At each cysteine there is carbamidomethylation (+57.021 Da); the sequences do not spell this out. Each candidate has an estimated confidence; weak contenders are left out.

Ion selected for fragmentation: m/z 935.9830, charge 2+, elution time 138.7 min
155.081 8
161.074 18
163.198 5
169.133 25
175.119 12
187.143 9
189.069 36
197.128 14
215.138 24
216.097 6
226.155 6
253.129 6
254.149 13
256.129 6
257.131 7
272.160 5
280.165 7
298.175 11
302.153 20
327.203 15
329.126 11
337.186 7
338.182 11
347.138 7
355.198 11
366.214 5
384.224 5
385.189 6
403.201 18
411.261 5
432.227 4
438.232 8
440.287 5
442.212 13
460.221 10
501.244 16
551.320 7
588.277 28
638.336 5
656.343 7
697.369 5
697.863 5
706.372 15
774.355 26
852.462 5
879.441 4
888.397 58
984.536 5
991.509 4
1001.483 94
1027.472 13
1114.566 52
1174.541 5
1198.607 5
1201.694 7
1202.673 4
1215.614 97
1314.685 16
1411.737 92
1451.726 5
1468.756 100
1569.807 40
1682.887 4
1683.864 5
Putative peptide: GMLTGPVTILNWSYYR
Posterior probability: 99%
Molecular formula: C87H131N21O23S
Precursor error: +3.6 ppm
Matched intensity: 86%
Cleavages seen: 14 of 15
Order taken from the database: G1-M2
Assignments: 155.081: internal-GP, 161.074: a2, 169.133: internal-PV-CO, 175.119: y1, 187.143: internal-LT-CO, 189.069: b2, 197.128: internal-PV, 215.138: internal-LT, 254.149: internal-GPV, 256.129: internal-TGP, 272.160: internal-LTG, 280.165: internal-PVT-H2O, 298.175: internal-PVT, 302.153: b3, 338.182: y2, 355.198: internal-TGPV, 385.189: b4-H2O, 403.201: b4, 411.261: internal-PVTI, 432.227: a5, 442.212: b5-H2O, 460.221: b5, 501.244: y3, 588.277: y4, 638.336: b7-H2O, 656.343: b7, 697.369: y11-H2O²⁺, 697.863: y11-NH3²⁺, 706.372: y11²⁺, 774.355: y5, 852.462: b9-H2O, 888.397: y6, 1001.483: y7, 1114.566: y8, 1215.614: y9, 1314.685: y10, 1411.737: y11, 1451.726: y12-NH3, 1468.756: y12, 1569.807: y13, 1682.887: y14

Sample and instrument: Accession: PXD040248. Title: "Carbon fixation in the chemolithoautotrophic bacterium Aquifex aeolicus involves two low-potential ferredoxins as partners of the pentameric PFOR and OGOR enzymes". The material is from Aquifex aeolicus. Conditions of this sample: strain: VF5; material: cells; medium: SME mineral medium with H2/CO2 and thiosulfate; time: late exponential phase; extract: soluble fraction. Protease for the digest: trypsin. Fragmentation by HCD; spectra measured on Q Exactive.